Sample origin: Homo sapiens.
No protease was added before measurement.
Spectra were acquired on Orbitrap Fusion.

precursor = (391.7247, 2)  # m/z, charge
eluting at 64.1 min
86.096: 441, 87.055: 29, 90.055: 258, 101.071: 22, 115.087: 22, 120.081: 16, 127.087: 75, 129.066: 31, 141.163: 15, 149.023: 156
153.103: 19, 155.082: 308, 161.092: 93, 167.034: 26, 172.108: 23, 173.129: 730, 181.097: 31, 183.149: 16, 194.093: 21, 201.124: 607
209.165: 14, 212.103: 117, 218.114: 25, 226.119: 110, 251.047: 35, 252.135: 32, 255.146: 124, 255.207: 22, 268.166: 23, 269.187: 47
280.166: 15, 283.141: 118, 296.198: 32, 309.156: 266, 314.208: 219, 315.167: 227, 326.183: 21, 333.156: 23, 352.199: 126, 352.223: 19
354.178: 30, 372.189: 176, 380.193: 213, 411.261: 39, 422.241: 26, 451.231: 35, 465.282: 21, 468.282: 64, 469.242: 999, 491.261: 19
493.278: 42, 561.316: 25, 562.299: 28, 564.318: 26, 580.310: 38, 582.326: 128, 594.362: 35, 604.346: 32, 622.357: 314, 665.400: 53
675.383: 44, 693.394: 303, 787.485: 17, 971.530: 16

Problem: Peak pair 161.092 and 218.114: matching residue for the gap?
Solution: The step is 57.022; glycine (G) has residue mass 57.021 and matches it.

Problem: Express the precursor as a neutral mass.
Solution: 781.435 Da [(m/z − 1.00728) × 2].

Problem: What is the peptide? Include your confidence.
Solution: SLLPGPGAA (0.99)

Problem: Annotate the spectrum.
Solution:
469.242	y6
173.129	a2
201.124	b2
86.096	L/I immonium
622.357	b7
155.082	internal PG
693.394	b8
309.156	internal PGPG
90.055	y1
315.167	y4
314.208	b3
380.193	internal PGPGA
372.189	y5
582.326	y7
283.141	internal GPGA
212.103	internal GPG
226.119	internal PGA
161.092	y2
127.087	internal PG-CO
468.282	b5
665.400	a8
675.383	b8-H2O
411.261	b4
594.362	a7
252.135	internal PGP
296.198	b3-H2O
604.346	b7-H2O
129.066	internal GA
218.114	y3
268.166	internal LPG
101.071	internal GA-CO

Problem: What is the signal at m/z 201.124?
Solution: The ion b2 gives the peak at m/z 201.124; it corresponds to the first 2 residues (SL), charge 1+.

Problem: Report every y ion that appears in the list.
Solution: y1, y2, y3, y4, y5, y6 and y7.